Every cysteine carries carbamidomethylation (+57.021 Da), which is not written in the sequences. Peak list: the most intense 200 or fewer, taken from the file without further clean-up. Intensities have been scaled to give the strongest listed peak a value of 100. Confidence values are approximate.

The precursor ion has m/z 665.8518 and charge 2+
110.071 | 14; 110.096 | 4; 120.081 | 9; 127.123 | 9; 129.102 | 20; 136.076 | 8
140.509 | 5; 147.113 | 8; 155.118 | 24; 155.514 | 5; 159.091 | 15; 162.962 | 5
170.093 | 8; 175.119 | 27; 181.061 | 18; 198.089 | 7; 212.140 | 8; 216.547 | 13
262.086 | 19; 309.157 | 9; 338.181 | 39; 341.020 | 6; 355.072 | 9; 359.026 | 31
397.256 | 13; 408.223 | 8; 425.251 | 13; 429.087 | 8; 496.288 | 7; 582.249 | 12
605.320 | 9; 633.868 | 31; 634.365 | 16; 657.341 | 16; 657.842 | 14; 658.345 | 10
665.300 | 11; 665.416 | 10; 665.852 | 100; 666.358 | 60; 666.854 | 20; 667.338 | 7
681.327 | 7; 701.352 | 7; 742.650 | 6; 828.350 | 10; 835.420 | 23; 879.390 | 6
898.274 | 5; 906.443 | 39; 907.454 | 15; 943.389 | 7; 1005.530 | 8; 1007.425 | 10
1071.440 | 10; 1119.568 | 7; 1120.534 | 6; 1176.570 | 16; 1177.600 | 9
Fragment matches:
175.119 y1 +R
605.320 y5
835.420 y7 +TE
906.443 y8 +A
1005.530 y9 +V
1119.568 y10 +N
1176.570 y11 +G
155.118 b1 +(+26)-K
212.140 b2 +G
425.251 b4 +NV
496.288 b5 +A
309.157 b3-NH3
408.223 b4-NH3
127.123 a1
397.256 a4
657.341 precursor-NH3²⁺
665.852 precursor²⁺
657.842 precursor-NH3²⁺ iso1
658.345 precursor-NH3²⁺ iso2
666.358 precursor²⁺ iso1
666.854 precursor²⁺ iso2
907.454 y8 iso1
Top hit: (+26)-KGNVATEISTER
Reliability: 0.90
Error: +0.2 ppm; Matched intensity: 52%; Protein match: Apolipoprotein B-100 (APOB, P04114); Position in protein: 196-207; Species: Homo sapiens

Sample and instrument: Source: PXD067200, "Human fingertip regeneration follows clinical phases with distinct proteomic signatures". The origin of the sample is Homo sapiens. Wound fluid proteins separated by gel; gel regions excised, reduced, alkylated, in-gel trypsin digested; retention time peptide standards spiked; nano-LC with trap column, 90 min gradient; Q Exactive HF data-dependent acquisition, label-free. Sample conditions: material: wound fluid; clinical group: fingertip amputation wound; treatment: silicone finger cap. Peptides were produced with trypsin as the protease. The instrument was Q Exactive HF.